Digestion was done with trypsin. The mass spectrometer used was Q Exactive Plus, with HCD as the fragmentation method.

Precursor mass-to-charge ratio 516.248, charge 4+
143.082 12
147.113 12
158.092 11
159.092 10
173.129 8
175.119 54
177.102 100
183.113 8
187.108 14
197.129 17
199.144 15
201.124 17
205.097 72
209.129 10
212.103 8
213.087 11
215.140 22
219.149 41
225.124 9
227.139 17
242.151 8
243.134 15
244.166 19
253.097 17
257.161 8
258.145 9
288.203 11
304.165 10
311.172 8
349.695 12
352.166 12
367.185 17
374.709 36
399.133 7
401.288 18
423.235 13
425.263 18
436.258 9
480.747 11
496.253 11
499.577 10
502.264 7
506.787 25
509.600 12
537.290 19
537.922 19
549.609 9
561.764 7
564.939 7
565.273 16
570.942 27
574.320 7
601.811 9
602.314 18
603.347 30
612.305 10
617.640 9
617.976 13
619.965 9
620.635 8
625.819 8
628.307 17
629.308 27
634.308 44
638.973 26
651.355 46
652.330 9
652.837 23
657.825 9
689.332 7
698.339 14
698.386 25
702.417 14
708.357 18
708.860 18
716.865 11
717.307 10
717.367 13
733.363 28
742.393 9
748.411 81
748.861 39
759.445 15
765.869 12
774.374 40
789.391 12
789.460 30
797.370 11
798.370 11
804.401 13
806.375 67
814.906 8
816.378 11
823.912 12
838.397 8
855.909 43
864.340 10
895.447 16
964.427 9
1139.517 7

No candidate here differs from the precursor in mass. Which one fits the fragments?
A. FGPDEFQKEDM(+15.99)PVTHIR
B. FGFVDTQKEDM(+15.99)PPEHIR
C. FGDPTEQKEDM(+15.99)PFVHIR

FGFVDTQKEDM(+15.99)PPEHIR, labeled B.

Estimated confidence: firm, 99%
Matched peaks: 177.102 -> a2; 748.411 -> y6; 205.097 -> b2; 806.375 -> y13++; 175.119 -> y1; 651.355 -> y5; 634.308 -> y10++; 855.909 -> y14++; 774.374 -> y13-CH4SO++; 748.861 -> y12++; 374.709 -> y6++; 570.942 -> y14+++; 638.973 -> y16+++; 537.922 -> y13+++; 425.263 -> y3; 602.314 -> y10-CH4SO++; 895.447 -> y7; 698.339 -> y11++; 717.367 -> y12-CH4SO++ M+1; 823.912 -> y14-CH4SO++; 352.166 -> b3; 158.092 -> y1-NH3; 716.865 -> y12-CH4SO++; 288.203 -> y2; 797.370 -> y13-H2O++; 304.165 -> internal-GFV; 499.577 -> y12+++; 619.965 -> y15+++; 258.145 -> internal-KE; 257.161 -> internal-QK; 689.332 -> y11-H2O++; 1139.517 -> y9